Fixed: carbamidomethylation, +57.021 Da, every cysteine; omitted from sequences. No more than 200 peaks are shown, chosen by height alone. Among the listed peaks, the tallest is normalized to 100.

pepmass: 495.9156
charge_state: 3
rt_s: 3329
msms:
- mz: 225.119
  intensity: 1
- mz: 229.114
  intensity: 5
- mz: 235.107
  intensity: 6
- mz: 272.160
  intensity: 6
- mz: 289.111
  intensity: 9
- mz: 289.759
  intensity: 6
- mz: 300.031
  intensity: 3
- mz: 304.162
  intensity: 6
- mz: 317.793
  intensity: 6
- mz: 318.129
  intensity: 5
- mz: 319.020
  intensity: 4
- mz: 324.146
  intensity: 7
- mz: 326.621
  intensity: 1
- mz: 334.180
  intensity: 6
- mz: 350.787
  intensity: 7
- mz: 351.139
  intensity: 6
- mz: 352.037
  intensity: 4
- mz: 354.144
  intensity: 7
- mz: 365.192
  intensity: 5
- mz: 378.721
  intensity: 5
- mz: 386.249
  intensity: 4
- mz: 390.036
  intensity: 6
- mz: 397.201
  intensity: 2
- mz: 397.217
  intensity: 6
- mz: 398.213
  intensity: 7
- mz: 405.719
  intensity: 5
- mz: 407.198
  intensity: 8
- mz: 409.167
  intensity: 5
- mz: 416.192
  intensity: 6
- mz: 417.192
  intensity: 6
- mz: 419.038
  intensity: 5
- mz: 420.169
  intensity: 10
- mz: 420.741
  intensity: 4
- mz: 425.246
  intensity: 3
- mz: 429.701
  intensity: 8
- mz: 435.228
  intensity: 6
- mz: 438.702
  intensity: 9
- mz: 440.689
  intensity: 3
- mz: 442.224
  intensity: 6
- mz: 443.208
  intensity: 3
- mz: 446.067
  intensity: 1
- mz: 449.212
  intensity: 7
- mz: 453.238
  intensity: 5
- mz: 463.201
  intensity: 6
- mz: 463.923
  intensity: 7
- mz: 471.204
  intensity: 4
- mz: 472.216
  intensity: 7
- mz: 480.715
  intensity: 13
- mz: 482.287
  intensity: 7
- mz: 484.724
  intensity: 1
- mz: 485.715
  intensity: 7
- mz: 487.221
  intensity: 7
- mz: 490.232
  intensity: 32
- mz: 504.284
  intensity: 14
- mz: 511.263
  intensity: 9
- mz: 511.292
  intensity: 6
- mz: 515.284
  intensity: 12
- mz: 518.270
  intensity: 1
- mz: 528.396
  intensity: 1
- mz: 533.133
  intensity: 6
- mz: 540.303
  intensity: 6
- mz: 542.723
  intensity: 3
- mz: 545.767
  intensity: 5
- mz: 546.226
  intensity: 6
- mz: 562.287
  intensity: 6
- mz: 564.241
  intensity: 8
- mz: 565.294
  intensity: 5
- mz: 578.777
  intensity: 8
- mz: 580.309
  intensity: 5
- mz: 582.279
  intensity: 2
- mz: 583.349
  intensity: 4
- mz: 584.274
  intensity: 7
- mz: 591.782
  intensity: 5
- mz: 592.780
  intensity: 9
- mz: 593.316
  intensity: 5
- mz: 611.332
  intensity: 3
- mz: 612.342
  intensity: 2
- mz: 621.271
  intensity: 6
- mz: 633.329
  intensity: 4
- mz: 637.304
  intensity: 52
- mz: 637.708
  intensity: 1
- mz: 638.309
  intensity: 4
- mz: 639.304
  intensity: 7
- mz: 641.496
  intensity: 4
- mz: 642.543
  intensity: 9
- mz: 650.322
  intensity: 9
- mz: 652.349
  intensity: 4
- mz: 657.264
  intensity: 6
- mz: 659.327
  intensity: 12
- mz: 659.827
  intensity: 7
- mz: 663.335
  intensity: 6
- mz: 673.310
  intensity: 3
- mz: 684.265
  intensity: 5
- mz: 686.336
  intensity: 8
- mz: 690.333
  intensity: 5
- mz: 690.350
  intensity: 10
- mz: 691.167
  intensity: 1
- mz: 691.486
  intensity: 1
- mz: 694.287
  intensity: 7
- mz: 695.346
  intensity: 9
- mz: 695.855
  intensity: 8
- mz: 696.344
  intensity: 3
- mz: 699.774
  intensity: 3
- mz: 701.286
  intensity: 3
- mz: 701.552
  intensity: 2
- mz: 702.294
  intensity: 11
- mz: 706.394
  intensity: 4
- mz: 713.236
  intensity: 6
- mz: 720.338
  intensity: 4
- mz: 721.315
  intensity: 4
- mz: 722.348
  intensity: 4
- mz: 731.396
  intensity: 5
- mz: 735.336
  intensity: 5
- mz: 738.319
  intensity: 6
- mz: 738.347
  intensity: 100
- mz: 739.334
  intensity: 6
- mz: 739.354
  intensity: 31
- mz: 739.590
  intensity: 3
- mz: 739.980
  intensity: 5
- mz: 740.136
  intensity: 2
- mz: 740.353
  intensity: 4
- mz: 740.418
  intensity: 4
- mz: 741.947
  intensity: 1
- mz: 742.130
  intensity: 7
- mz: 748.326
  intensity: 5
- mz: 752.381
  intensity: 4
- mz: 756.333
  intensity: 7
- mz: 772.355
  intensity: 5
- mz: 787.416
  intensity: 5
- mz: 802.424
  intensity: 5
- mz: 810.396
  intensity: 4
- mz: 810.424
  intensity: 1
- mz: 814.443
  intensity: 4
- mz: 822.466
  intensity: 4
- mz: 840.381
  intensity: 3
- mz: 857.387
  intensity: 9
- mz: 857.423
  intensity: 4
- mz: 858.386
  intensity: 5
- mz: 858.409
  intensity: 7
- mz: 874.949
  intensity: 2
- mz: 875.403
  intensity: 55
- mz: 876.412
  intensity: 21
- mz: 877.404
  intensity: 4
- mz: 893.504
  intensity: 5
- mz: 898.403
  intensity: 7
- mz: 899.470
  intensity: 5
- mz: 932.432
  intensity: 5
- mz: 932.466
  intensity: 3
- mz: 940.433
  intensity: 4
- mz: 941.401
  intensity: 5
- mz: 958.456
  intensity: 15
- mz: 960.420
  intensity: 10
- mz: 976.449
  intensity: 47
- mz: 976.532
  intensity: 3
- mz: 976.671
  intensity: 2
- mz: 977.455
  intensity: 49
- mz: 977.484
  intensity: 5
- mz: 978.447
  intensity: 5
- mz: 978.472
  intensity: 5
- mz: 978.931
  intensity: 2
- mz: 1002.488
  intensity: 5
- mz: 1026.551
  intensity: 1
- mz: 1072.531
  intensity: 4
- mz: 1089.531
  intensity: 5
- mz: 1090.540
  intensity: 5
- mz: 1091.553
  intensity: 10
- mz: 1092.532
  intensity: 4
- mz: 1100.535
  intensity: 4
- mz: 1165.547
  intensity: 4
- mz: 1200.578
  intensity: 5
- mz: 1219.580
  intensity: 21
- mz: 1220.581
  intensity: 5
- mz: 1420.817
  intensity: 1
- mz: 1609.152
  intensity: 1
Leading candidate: PAVEITHTFWER
Reliability: confident
Modified residues: none; Calculated monoisotopic mass: 1484.7412 Da; Mass error: -10.9 ppm; Matched intensity: 39%; Cleavage: one end was not made by the enzyme
Peak assignments:
| m/z | ion |
|---|---|
| 304.162 | y2+ |
| 397.201 | b4+ |
| 453.238 | int(ITHT) |
| 487.221 | int(THTF) |
| 490.232 | y3+ |
| 564.241 | int(TFWE) |
| 593.316 | b6-H2O+ |
| 611.332 | b6+ |
| 637.304 | y4+ |
| 638.309 | y4+ M+1 |
| 650.322 | y10-H2O++ |
| 659.327 | y10++ |
| 659.827 | y10++ M+1 |
| 686.336 | y11-NH3++ |
| 720.338 | y5-H2O+ |
| 721.315 | y5-NH3+ |
| 738.347 | y5+ |
| 739.354 | y5+ M+1 |
| 857.387 | y6-H2O+ |
| 858.386 | y6-H2O+ M+1 |
| 875.403 | y6+ |
| 876.412 | y6+ M+1 |
| 976.449 | y7+ |
| 977.455 | y7+ M+1 |
| 1089.531 | y8+ |
| 1090.540 | y8+ M+1 |
| 1200.578 | y9-H2O+ |

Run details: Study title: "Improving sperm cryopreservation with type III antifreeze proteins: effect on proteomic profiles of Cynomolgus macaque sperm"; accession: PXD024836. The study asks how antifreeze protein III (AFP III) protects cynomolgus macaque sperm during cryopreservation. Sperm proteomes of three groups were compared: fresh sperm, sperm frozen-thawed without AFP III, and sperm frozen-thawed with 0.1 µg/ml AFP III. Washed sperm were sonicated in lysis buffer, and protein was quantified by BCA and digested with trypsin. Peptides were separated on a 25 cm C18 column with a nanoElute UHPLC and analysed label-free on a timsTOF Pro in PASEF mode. Conditions of this sample: organism: Macaca fascicularis; material: sperm. Proteolytic enzyme: trypsin. Run on timsTOF Pro.